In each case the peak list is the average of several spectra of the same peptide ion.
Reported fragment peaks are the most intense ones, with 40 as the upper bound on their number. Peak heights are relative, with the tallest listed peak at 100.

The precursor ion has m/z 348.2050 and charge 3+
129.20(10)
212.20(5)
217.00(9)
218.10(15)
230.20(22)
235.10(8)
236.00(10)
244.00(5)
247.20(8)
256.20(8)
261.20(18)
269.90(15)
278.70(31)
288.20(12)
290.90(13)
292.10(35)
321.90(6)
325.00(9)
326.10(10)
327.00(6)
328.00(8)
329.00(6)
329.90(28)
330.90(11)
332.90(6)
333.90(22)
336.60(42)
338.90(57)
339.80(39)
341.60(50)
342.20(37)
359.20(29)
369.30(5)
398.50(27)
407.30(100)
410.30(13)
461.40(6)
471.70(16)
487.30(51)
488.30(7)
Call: TKPTQQAIR (very high)
Modifications: none
Chemical formula: C44H79N15O14
Interpreted peaks:
y2 288.20
y3 359.20
y4 487.30
y7(2+) 407.30
y8(2+) 471.70
b2 230.20
b5(2+) 278.70
b2-H2O 212.20
b7-H2O(2+) 369.30
y4 isotope 488.30

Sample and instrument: The sample was prepared from Schizosaccharomyces pombe. MS/MS fragmentation: CID. Fragment m/z values are accurate only to about 0.5.